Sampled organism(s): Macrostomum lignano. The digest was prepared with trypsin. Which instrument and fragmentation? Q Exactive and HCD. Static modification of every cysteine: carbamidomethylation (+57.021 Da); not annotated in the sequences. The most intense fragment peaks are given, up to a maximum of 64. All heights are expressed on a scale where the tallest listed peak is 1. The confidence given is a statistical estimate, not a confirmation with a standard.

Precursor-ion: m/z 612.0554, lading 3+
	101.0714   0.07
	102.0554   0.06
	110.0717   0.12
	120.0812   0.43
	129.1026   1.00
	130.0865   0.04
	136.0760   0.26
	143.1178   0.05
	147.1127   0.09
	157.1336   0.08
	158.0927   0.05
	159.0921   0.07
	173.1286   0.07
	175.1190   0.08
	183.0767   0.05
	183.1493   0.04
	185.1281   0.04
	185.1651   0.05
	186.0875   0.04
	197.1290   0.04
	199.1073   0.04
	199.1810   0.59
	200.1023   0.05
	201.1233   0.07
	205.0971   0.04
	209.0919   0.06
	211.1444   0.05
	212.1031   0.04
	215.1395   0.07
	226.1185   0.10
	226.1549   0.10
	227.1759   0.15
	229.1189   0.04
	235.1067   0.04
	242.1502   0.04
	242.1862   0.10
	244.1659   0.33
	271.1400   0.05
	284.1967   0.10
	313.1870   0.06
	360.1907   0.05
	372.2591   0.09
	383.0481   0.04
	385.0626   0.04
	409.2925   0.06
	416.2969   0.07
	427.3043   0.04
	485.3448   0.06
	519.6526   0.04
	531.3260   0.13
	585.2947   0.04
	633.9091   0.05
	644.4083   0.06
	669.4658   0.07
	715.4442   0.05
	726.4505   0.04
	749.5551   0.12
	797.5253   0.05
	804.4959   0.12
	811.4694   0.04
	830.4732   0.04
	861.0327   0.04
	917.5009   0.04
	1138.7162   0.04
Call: LLGVNAKDLLQAILKPK
Match probability: 99%
Mods: none
Molecular formula: C85H152N22O22
Termini: one end was not made by the enzyme
Residues the ladder does not order: N5-A6, A12-I13
Peak annotations: {"101.07": "imm Q", "129.10": "y1-H2O", "130.09": "y1-NH3", "147.11": "y1", "199.18": "a2", "226.15": "y2-H2O", "227.18": "b2", "244.17": "y2", "271.14": "internal-GVN", "284.20": "b3", "313.19": "internal-LQA", "372.26": "y3", "485.34": "y4", "633.91": "y11++", "669.47": "y6", "726.45": "y13++", "797.53": "y7", "804.50": "y15++", "811.47": "b8", "861.03": "y16++", "1138.72": "y10"}